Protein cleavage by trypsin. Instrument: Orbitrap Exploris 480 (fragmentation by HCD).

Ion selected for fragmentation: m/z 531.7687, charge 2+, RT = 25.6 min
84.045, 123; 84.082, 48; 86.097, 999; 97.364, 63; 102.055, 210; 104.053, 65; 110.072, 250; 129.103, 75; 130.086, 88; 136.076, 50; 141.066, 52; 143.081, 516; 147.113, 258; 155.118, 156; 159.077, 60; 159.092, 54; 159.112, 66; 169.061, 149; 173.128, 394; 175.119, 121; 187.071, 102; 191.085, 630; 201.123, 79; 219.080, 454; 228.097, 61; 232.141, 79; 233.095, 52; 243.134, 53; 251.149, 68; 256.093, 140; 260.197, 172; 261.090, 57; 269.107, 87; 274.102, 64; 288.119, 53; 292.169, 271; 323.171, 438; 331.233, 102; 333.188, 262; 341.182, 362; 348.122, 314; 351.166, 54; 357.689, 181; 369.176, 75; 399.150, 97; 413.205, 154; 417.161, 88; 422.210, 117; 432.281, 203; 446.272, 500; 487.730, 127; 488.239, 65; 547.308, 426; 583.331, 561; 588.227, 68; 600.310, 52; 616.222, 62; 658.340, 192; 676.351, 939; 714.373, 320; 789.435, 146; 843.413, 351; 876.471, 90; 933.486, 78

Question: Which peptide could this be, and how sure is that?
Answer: EGSIEDTALK (prob. 99%)

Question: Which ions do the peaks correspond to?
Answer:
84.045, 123 [immonium E-H2O]; 84.082, 48 [immonium K-NH3]; 86.097, 999 [immonium L/I]; 97.364, 63 [none]; 102.055, 210 [a1]; 104.053, 65 [none]; 110.072, 250 [none]; 129.103, 75 [y1-H2O]; 130.086, 88 [y1-NH3]; 136.076, 50 [none]; 141.066, 52 [none]; 143.081, 516 [none]; 147.113, 258 [y1]; 155.118, 156 [none]; 159.077, 60 [a2]; 159.092, 54 [none]; 159.112, 66 [none]; 169.061, 149 [b2-H2O]; 173.128, 394 [none]; 175.119, 121 [none]; 187.071, 102 [b2]; 191.085, 630 [none]; 201.123, 79 [none]; 219.080, 454 [none]; 228.097, 61 [none]; 232.141, 79 [none]; 233.095, 52 [none]; 243.134, 53 [none]; 251.149, 68 [none]; 256.093, 140 [b3-H2O]; 260.197, 172 [y2]; 261.090, 57 [none]; 269.107, 87 [none]; 274.102, 64 [b3]; 288.119, 53 [internal DTA]; 292.169, 271 [none]; 323.171, 438 [none]; 331.233, 102 [y3]; 333.188, 262 [none]; 341.182, 362 [none]; 348.122, 314 [none]; 351.166, 54 [none]; 357.689, 181 [none]; 369.176, 75 [b4-H2O]; 399.150, 97 [none]; 413.205, 154 [none]; 417.161, 88 [internal EDTA]; 422.210, 117 [none]; 432.281, 203 [y4]; 446.272, 500 [none]; 487.730, 127 [none]; 488.239, 65 [none]; 547.308, 426 [y5]; 583.331, 561 [none]; 588.227, 68 [none]; 600.310, 52 [none]; 616.222, 62 [none]; 658.340, 192 [y6-H2O]; 676.351, 939 [y6]; 714.373, 320 [none]; 789.435, 146 [y7]; 843.413, 351 [none]; 876.471, 90 [y8]; 933.486, 78 [y9]

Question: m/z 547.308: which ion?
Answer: The signal at m/z 547.308 is annotated y5: the last 5 residues (DTALK), charge 1+.